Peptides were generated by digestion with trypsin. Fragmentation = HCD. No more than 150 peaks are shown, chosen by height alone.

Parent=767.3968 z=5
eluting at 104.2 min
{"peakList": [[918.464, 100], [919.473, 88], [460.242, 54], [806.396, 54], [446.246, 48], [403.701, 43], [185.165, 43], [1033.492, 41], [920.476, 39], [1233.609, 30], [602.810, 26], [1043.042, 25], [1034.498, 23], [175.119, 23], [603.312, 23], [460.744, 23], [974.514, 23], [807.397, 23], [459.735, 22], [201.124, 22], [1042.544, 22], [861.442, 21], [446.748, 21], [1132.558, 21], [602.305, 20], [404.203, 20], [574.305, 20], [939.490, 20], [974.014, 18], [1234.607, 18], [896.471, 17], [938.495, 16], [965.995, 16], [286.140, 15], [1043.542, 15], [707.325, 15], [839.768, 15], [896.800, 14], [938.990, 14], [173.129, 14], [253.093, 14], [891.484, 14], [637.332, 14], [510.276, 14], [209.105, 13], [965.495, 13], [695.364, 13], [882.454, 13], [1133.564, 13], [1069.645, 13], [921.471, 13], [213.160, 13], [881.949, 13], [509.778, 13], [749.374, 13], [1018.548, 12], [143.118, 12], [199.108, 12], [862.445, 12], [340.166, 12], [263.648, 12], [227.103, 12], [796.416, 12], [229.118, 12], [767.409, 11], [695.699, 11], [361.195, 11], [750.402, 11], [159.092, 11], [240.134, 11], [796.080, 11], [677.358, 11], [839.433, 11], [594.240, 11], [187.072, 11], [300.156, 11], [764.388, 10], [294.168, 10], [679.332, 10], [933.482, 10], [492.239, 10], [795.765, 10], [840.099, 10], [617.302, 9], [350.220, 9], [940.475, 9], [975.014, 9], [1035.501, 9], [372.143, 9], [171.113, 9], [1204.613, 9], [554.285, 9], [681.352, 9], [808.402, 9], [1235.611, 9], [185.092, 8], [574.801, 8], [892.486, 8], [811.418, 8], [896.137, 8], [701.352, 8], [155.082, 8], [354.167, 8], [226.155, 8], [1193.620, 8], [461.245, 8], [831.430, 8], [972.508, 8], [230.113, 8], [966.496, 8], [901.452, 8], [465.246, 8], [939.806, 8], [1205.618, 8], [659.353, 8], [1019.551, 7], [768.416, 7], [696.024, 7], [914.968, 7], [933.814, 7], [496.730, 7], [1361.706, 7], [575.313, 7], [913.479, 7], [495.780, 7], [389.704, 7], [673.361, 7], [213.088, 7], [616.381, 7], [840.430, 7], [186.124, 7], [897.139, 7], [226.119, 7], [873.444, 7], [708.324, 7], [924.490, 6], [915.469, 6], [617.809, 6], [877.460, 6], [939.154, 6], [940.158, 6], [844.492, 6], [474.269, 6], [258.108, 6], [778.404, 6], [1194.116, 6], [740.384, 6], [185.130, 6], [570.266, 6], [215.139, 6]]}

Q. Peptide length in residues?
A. Length: 35 residues.

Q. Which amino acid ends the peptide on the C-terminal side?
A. R (arginine).

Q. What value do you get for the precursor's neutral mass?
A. Result 3831.948 Da; calc: (m/z − 1.00728) × 5.

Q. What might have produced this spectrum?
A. VIHDHFGIVEGLMTTVHAITATQKTVDGPSGKMWR
Estimated confidence: very strong, 99%
Other contenders: none close

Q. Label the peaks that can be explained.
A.
143.118 internal GI-28
155.082 internal GP
159.092 imm(W)
171.113 internal GI
173.129 internal TV-28
175.119 y1
185.092 internal PS
185.130 internal AI
185.165 a2
186.124 internal GK
187.072 internal EG
201.124 internal TV
209.105 internal HA
213.160 b2
215.139 internal IT
229.118 internal VE
230.113 internal TQ
253.093 internal HD
286.140 internal VEG
300.156 internal EGL
350.220 b3
361.195 y2
403.701 b7^2
404.203 b7^2 iso1
459.735 y8^2
460.242 b8^2
460.744 b8^2 iso1
461.245 b8^2 iso2
465.246 b4
492.239 y3
509.778 b9^2
510.276 b9^2 iso1
574.305 b10^2
574.801 b10^2 iso1
602.305 b5
602.810 b11^2
603.312 b11^2 iso1
617.302 y11^2
659.353 b12^2
677.358 y5
681.352 y12^2
695.364 y19^3
695.699 y19^3 iso1
749.374 b6
764.388 y6
778.404 a7
806.396 b7
807.397 b7 iso1
808.402 b7 iso2
831.430 y15^2
839.433 y23^3
839.768 y23^3 iso1
840.099 y23^3 iso2
840.430 y23^3 iso3
861.442 y7
862.445 y7 iso1
873.444 y16-17^2
881.949 y16^2
882.454 y16^2 iso1
896.137 y25^3
896.471 y25^3 iso1
896.800 y25^3 iso2
897.139 y25^3 iso3
918.464 y8
919.473 y8 iso1
920.476 y8 iso2
938.495 y17^2
938.990 y17^2 iso1
939.154 y26^3
939.490 y26^3 iso1
965.495 y18-17^2
965.995 y18-17^2 iso1
966.496 y18-17^2 iso2
972.508 b27^3
974.014 y18^2
974.514 y18^2 iso1
975.014 y18^2 iso2
1018.548 b9
1019.551 b9 iso1
1033.492 y9
1034.498 y9 iso1
1035.501 y9 iso2
1042.544 y19^2
1043.042 y19^2 iso1
1043.542 y19^2 iso2
1132.558 y10
1133.564 y10 iso1
1204.613 b11
1205.618 b11 iso1
1233.609 y11
1234.607 y11 iso1
1235.611 y11 iso2
1361.706 y12

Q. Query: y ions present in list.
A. y1, y2, y3, y5, y6, y7, y8, y9, y10, y11, y12, y15, y16, y17, y18, y19, y23, y25 and y26.

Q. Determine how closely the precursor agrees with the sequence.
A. m/z (calc) = 767.3983; error = -2.0 ppm.

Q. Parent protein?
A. Glyceraldehyde-3-phosphate dehydrogenase (GAPDH, F6YV40), residues 192 to 226; the same sequence is also encoded elsewhere (other genes: 1).